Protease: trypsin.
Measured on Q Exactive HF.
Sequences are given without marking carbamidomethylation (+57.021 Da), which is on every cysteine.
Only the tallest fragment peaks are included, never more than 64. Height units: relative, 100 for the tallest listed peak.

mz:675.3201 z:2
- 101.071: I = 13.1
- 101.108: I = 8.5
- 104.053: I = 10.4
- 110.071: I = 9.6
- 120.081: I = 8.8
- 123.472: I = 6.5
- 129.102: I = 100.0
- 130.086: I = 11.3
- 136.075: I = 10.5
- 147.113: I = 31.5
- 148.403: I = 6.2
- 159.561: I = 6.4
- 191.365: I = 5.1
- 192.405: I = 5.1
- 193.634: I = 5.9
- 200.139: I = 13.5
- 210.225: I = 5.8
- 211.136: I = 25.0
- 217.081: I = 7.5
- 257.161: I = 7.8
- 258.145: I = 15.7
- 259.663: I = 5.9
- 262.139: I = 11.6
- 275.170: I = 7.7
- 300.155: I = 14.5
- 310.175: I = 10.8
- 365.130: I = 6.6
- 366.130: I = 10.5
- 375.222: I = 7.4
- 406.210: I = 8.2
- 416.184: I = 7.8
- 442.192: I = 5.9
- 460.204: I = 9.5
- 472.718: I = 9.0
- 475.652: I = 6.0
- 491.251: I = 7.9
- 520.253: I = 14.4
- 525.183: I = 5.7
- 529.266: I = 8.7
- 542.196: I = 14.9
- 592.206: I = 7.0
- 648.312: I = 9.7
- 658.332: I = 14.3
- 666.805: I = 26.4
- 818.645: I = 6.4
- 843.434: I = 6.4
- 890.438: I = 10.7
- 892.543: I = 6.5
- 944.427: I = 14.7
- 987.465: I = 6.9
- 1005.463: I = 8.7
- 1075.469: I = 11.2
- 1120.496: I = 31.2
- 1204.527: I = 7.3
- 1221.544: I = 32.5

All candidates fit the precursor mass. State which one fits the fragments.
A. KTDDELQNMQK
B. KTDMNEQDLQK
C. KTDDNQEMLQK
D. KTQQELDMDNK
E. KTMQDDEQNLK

Choose A, KTDDELQNMQK. Per candidate, the matched b and y ions number 13 for A, 6 for B, 9 for C, 4 for D and 3 for E.

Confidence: secure
Identified fragments: 101.071 [Imm-Q], 101.108 [a1], 104.053 [Imm-M], 129.102 [y1-18], 130.086 [y1-17], 147.113 [y1], 217.081 [int. TD], 257.161 [y2-18], 258.145 [y2-17], 275.170 [y2], 406.210 [y3], 442.192 [b4-18], 460.204 [b4], 472.718 [b8^2+], 520.253 [y4], 648.312 [y5], 666.805 [parent-17^2+], 890.438 [y7], 944.427 [b8], 1005.463 [y8], 1075.469 [b9], 1120.496 [y9], 1221.544 [y10]